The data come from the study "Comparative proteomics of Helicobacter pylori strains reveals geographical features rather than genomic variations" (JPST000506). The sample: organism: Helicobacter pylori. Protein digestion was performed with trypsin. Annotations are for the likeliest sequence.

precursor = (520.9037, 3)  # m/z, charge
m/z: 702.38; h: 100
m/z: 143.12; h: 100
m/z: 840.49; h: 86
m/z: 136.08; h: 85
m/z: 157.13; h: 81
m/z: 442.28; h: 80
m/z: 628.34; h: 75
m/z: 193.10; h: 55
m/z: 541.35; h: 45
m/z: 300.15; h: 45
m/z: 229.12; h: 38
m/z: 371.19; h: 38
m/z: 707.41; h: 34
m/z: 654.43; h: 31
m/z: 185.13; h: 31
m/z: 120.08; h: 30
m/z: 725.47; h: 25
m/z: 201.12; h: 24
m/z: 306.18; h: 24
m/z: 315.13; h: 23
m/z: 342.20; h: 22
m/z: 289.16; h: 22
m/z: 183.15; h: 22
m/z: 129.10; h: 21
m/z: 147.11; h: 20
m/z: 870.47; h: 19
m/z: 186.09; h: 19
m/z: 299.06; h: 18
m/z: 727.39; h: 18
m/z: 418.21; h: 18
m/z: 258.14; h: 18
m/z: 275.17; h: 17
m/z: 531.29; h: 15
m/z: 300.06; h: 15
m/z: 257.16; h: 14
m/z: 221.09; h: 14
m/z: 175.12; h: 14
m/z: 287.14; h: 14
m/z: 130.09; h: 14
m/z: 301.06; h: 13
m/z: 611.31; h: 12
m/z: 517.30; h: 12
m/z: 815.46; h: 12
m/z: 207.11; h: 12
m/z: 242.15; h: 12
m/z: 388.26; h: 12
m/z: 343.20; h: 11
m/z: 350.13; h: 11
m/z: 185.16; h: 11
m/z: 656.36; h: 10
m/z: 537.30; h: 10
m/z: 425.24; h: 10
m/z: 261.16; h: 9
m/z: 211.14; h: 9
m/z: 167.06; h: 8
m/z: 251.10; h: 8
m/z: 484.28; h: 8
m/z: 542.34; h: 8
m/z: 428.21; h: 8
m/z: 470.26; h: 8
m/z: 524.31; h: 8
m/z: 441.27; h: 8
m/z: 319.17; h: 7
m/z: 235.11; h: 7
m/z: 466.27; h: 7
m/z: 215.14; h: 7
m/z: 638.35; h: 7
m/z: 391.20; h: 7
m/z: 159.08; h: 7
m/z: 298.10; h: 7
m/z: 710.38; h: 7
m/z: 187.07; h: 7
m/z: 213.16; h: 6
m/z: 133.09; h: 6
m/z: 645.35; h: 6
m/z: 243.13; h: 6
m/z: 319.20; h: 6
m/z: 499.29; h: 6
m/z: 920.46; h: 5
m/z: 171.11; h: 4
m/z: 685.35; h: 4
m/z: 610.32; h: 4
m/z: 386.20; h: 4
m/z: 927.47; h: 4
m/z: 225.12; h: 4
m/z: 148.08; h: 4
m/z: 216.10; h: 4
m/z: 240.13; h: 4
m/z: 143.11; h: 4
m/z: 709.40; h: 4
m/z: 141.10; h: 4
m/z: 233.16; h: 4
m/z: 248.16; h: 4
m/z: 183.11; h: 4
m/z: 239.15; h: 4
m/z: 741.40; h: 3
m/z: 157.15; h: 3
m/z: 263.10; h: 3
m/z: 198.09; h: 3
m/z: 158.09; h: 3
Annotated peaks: 175.12 (y(1)); 289.16 (y(2)); 418.21 (y(3)); 531.29 (y(4)); 628.34 (y(5)); 221.09 (b(2)); 158.09 (y(1)-17); 611.31 (y(5)-17); 193.10 (a(2)); 120.08 (imm. F); 136.08 (imm. Y)
Candidate peptides:
  GYASFDYEPIENR, probability 0.99
Mods: none
Elemental formula: C70H97N17O24
Calculated mass: 1559.6892 Da
Explained intensity: 19%
Bonds covered: 6 of 12
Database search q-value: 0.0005
Order not fixed by the main ion series: G1-Y2, A3-E8